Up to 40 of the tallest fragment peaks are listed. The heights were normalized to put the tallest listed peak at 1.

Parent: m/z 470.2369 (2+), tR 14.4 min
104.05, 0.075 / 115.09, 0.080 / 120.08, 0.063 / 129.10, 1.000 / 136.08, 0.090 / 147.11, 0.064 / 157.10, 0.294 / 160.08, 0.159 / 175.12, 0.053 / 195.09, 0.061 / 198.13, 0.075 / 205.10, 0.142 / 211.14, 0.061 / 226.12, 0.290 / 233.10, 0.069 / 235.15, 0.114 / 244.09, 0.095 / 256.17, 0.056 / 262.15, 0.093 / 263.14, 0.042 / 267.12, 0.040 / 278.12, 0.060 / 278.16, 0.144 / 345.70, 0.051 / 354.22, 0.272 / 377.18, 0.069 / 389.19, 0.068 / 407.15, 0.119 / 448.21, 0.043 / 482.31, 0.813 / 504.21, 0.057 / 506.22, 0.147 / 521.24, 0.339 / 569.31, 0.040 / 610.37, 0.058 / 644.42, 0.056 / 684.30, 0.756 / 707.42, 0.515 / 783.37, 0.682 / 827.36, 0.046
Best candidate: GVVYNEMK - 99%
Mods: none
Formula: C41H66N10O13S
Monoisotopic mass: 938.4532 Da
Error: +6.5 ppm
Intensity explained: 54%
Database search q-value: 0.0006
Source protein: Peptidase, M16 family (DVU_0941, Q72DI8)
Taxon: Nitratidesulfovibrio vulgaris
Residues whose order the peaks leave open: G1-V2, N5-E6
Explained peaks: imm(M) at 104.05, a2 at 129.10, imm(Y) at 136.08, y1 at 147.11, b2 at 157.10, int. NE at 244.09, b3 at 256.17, int. YN at 278.12, y2 at 278.16, int. VYN at 377.18, y3-18 at 389.19, y4-17 at 504.21, int. VYNE at 506.22, y4 at 521.24, y5 at 684.30, y6 at 783.37

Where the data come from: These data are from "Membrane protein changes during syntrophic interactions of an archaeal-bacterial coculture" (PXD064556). Species listed for the study: Nitratidesulfovibrio vulgaris str. Hildenborough and Methanococcus maripaludis S2. Conditions of this sample: material: whole cells; medium: CCMA medium, anaerobic, 37 °C; time: stationary phase. The sample was digested using trypsin. The measurements used Orbitrap Exploris 480 as the mass spectrometer and HCD for fragmentation.